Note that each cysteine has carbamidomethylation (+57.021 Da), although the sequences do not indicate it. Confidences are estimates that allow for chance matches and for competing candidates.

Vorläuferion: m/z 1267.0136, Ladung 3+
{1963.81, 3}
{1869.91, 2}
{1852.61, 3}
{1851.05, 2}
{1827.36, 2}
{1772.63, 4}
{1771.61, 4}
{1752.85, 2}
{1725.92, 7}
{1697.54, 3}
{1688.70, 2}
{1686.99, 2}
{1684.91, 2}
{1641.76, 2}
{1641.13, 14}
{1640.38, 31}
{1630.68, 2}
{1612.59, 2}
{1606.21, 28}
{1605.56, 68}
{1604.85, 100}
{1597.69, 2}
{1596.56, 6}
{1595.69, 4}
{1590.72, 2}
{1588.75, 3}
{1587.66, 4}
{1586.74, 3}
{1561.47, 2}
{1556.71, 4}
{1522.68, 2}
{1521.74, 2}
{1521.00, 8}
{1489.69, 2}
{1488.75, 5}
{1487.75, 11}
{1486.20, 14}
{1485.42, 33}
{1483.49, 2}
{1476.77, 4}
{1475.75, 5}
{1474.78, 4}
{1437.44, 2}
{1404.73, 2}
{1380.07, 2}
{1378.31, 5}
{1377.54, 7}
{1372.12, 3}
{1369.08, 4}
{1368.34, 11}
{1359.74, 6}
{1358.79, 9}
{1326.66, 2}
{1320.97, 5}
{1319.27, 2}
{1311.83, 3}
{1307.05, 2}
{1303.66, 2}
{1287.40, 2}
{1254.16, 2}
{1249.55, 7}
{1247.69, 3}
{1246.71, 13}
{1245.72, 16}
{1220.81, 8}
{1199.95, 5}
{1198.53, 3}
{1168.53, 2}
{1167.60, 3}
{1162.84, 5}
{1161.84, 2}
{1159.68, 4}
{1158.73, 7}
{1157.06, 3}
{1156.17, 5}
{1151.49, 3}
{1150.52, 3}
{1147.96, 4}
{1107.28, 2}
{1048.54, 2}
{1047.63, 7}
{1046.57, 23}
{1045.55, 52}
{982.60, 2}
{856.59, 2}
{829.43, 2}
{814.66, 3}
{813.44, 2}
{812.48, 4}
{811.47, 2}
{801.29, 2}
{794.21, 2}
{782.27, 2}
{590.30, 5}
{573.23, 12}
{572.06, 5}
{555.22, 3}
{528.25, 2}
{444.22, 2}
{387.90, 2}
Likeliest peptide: NSFGLAPAAPLQVHAPLSPNQTVEISLPLNTVGSVMK picked at isotope +1
Match confidence: low
Other possibilities: NSFGLAPAAPLQVHAPLSPN[Deamidated]QTVEISLPLNTVGSVMK, very low; NSFGLAPAAPLQVHAPLSPNQTVEISLPLN[Deamidated]TVGSVMK, very low; NSFGLAPAAPLQVHAPLSPNQ[Deamidated]TVEISLPLNTVGSVMK, very low
Neutral mass: 3798.019 Da (M+1 peak)
Peak assignments (first sequence): 1045.55 y10, 1158.73 y11, 1245.72 y12, 1358.79 y13, 1487.75 y14, 1162.84 y22^2+, 1485.42 y28^2+, 1521.00 y29^2+, 1604.85 y31^2+, 1640.38 y32^2+, 590.30 b6, 829.43 b9, 1167.60 b12, 1474.78 b15, 1684.91 b17, 1156.17 b23^2+, 1220.81 b24^2+, 573.23 b6-17, 811.47 b9-18, 812.48 b9-17, 1851.05 b19-18, 1368.34 b27-18^2+, 813.44 b9-17 M+1, 1046.57 y10 M+1, 1159.68 y11 M+1, 1168.53 b12 M+1, 1246.71 y12 M+1, 1359.74 y13 M+1, 1488.75 y14 M+1

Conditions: Source organism: Rattus norvegicus. Sample conditions: strain: Brown Norway; material: retina. The protein sample was treated with trypsin for digestion. The spectra were recorded on LTQ Orbitrap Velos. MS2 resolution: low (0.5 m/z tolerance).